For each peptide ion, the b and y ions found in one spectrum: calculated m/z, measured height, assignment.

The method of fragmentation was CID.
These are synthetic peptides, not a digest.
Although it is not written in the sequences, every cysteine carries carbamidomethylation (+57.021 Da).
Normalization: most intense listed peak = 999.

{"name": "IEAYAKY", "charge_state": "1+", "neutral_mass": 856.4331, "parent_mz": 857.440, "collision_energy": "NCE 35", "peak_list": [[243.13, 40, "b2"], [310.18, 300, "y2"], [314.17, 360, "b3"], [381.21, 300, "y3"], [477.23, 280, "b4"], [544.28, 290, "y4"], [548.27, 999, "b5"], [615.31, 889, "y5"], [676.37, 749, "b6"], [744.36, 70, "y6"]]}

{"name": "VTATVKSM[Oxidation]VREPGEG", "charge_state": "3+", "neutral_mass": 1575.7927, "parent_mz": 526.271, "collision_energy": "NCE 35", "peak_list": [[201.12, 124, "b2"], [359.16, 10, "y4"], [488.20, 31, "y5"], [489.22, 21, "y9++"], [553.27, 31, "y10++"], [602.80, 82, "y11++"], [609.83, 21, "b11++"], [653.33, 268, "y12++"], [687.40, 51, "b7"], [688.85, 999, "y13++"], [739.37, 309, "y14++"], [751.39, 113, "b14++"]]}

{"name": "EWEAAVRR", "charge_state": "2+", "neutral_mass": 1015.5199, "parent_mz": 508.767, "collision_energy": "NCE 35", "peak_list": [[175.12, 190, "y1"], [251.17, 10, "y4++"], [286.68, 410, "y5++"], [316.13, 40, "b2"], [331.22, 30, "y2"], [351.21, 50, "y6++"], [430.29, 60, "y3"], [444.25, 999, "y7++"], [445.17, 180, "b3"], [501.33, 80, "y4"], [572.36, 110, "y5"], [587.25, 20, "b5"], [686.31, 10, "b6"], [701.41, 70, "y6"], [842.42, 290, "b7"]]}

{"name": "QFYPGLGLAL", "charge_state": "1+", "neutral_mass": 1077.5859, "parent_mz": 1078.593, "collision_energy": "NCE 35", "peak_list": [[486.33, 20, "y5"], [640.40, 999, "y7"], [706.36, 80, "b6"], [763.38, 40, "b7"], [803.47, 280, "y8"], [876.46, 240, "b8"], [947.50, 330, "b9"]]}

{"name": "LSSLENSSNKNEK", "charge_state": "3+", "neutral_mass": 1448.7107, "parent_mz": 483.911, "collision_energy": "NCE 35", "peak_list": [[201.12, 70, "b2"], [401.24, 70, "b4"], [460.73, 30, "y8++"], [525.25, 100, "y9++"], [581.79, 50, "y10++"], [587.79, 20, "b11++"], [625.30, 999, "y11++"], [652.31, 20, "b12++"], [668.82, 450, "y12++"]]}

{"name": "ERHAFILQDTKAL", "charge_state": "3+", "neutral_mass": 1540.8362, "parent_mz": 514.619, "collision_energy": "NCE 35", "peak_list": [[203.14, 55, "y2"], [247.63, 19, "b4++"], [286.15, 19, "b2"], [321.16, 222, "b5++"], [331.23, 37, "y3"], [338.19, 74, "y6++"], [377.70, 611, "b6++"], [394.73, 296, "y7++"], [423.21, 55, "b3"], [432.28, 222, "y4"], [434.25, 999, "b7++"], [451.27, 111, "y8++"], [494.25, 204, "b4"], [498.27, 629, "b8++"], [547.31, 481, "y5"], [555.79, 333, "b9++"], [560.32, 19, "y10++"], [606.31, 130, "b10++"], [628.85, 37, "y11++"], [641.32, 333, "b5"], [670.36, 259, "b11++"], [675.37, 574, "y6"], [705.88, 481, "b12++"], [706.90, 111, "y12++"], [754.40, 389, "b6"], [788.45, 314, "y7"], [867.48, 92, "b7"], [901.54, 55, "y8"]]}

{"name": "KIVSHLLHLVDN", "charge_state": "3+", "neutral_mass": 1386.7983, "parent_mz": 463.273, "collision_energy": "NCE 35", "peak_list": [[133.06, 42, "y1"], [248.09, 404, "y2"], [283.18, 85, "b5++"], [339.72, 85, "b6++"], [341.25, 21, "b3"], [347.16, 42, "y3"], [412.24, 64, "y7++"], [521.33, 404, "b9++"], [565.35, 213, "b5"], [570.87, 999, "b10++"], [573.82, 170, "y10++"], [597.30, 21, "y5"], [628.38, 957, "b11++"], [630.36, 276, "y11++"], [710.38, 85, "y6"], [791.51, 21, "b7"], [823.47, 42, "y7"]]}

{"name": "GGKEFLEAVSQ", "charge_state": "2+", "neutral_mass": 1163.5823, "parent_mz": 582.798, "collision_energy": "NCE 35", "peak_list": [[234.11, 639, "y2"], [243.15, 10, "b3"], [333.18, 90, "y3"], [372.19, 30, "b4"], [404.21, 240, "y4"], [416.71, 20, "b8++"], [466.25, 40, "b9++"], [509.76, 90, "b10++"], [519.26, 140, "b5"], [525.78, 20, "y9++"], [533.26, 270, "y5"], [554.29, 100, "y10++"], [632.34, 340, "b6"], [646.34, 110, "y6"], [761.38, 440, "b7"], [793.41, 30, "y7"], [832.42, 200, "b8"], [922.45, 20, "y8"], [931.49, 999, "b9"], [1018.52, 270, "b10"]]}